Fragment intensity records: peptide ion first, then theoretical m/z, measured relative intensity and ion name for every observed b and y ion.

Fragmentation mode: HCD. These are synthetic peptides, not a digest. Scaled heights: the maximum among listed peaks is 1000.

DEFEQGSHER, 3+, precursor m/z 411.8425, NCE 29
```text
(175.119,387) y1
(221.114,100) y3^2+
(245.077,538) b2
(264.630,100) y4^2+
(293.141,250) y5^2+
(304.162,238) y2
(357.170,125) y6^2+
(421.691,162) y7^2+
(441.220,225) y3
(495.225,188) y8^2+
(528.253,200) y4
(585.274,1000) y5
(713.333,725) y6
(842.375,238) y7
```

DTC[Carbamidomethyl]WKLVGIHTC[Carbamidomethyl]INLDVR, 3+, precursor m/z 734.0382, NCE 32
```text
(175.119,95) y1
(274.187,1000) y2
(377.113,143) b3
(564.285,143) y9^2+
(605.805,48) b10^2+
(616.341,48) y5
(649.338,95) y11^2+
(656.329,95) b11^2+
(698.872,95) y12^2+
(729.425,48) y6
(755.414,95) y13^2+
(819.461,95) y14^2+
(889.456,143) y7
(912.501,95) y15^2+
(960.461,857) b8
(963.964,190) b16^2+
(990.504,190) y8
(992.516,48) y16^2+
(1073.545,48) b9
(1127.563,48) y9
```

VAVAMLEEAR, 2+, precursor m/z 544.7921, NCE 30
```text
(171.113,850) b2
(175.119,90) y1
(246.156,110) y2
(270.181,340) b3
(341.218,130) b4
(374.687,70) y6^2+
(375.199,110) y3
(410.205,20) y7^2+
(459.739,40) y8^2+
(472.259,40) b5
(504.241,330) y4
(617.325,500) y5
(748.366,670) y6
(819.403,1000) y7
(918.471,460) y8
(989.508,170) y9
```

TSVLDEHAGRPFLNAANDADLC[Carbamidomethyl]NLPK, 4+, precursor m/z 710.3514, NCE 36
```text
(147.113,180) y1
(189.087,300) b2
(244.166,1000) y2
(288.155,100) b3
(357.250,150) y3
(372.707,70) y6^2+
(471.293,190) y4
(513.263,40) b14^3+
(516.266,50) b5
(631.323,430) y5
(655.828,110) b12^2+
(712.370,140) b13^2+
(744.407,260) y6
(769.392,620) b14^2+
(782.368,70) b7
(804.910,470) b15^2+
(840.429,190) b16^2+
(853.405,90) b8
(859.434,510) y7
(897.450,110) b17^2+
(930.471,180) y8
(954.964,210) b18^2+
(1045.498,100) y9
(1047.996,150) b20^2+
(1066.528,130) b10
(1159.541,120) y10
```

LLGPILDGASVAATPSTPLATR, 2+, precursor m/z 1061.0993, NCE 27
```text
(381.250,130) b4
(494.334,240) b5
(557.341,300) y5
(607.418,120) b6
(722.445,110) b7
(842.473,980) y8
(850.503,120) b9
(919.505,250) y19^2+
(943.521,420) y9
(948.015,270) y20^2+
(1014.558,500) y10
(1036.604,130) b11
(1085.595,1000) y11
(1107.641,90) b12
(1178.678,120) b13
(1184.663,370) y12
(1271.695,650) y13
(1279.726,140) b14
(1342.733,140) y14
(1399.754,370) y15
(1514.781,620) y16
(1627.865,320) y17
```